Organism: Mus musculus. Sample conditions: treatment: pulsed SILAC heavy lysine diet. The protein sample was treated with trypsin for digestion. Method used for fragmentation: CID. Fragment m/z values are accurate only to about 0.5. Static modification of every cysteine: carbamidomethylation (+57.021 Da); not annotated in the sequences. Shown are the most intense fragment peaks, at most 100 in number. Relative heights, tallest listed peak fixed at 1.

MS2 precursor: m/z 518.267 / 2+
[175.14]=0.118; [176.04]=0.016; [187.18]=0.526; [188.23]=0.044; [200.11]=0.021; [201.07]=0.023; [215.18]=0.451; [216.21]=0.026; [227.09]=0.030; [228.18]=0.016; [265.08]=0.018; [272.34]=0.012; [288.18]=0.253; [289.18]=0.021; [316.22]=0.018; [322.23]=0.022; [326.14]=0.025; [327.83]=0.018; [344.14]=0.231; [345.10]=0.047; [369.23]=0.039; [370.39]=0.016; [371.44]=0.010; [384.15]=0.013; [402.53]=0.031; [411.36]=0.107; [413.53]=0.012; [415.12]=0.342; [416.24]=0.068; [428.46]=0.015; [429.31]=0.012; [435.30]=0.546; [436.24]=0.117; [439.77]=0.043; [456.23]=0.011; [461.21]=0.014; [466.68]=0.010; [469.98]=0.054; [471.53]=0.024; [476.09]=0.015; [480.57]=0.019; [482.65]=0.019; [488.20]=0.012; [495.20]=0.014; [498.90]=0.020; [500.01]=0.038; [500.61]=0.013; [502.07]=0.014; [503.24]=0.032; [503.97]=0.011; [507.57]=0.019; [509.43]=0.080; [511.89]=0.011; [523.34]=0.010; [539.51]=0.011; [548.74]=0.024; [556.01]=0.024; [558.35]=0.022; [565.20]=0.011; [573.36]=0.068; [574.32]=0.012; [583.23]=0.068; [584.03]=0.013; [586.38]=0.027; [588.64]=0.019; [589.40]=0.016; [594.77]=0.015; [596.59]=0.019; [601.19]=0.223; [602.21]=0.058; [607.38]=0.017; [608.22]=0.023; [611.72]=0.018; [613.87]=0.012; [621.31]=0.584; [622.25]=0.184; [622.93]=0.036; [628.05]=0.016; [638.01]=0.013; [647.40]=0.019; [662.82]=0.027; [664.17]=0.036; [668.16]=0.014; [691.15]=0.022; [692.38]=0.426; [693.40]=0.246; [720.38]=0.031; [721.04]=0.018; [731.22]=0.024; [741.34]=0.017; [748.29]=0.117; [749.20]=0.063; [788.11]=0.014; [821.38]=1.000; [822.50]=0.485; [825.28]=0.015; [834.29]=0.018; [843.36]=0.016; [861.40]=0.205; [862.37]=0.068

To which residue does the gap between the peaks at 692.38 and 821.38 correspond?
Gap of 129.00 observed, consistent with residue mass 129.04 for glutamate (E).

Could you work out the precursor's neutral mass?
In daltons, 1034.519, from (m/z − 1.00728) × 2.

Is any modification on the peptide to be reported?
No, there is none to report.

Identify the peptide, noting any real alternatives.
1) DVEAWFLR (prob. 99%)

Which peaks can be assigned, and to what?
175.14 = y1, 187.18 = a2, 215.18 = b2, 288.18 = y2, 326.14 = b3-H2O, 344.14 = b3, 411.36 = y6²⁺, 415.12 = b4, 416.24 = b4 isotope, 435.30 = y3, 436.24 = y3 isotope, 509.43 = precursor-H2O²⁺, 583.23 = b5-H2O, 584.03 = b5-H2O isotope, 601.19 = b5, 602.21 = b5 isotope, 621.31 = y4, 622.25 = y4 isotope, 692.38 = y5, 693.40 = y5 isotope, 748.29 = b6, 749.20 = b6 isotope, 821.38 = y6, 822.50 = y6 isotope, 861.40 = b7, 862.37 = b7 isotope

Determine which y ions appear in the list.
y1, y2, y3, y4, y5 and y6.

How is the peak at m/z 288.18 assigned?
That peak, m/z 288.18, is y2: the last 2 residues (LR), charge 1+.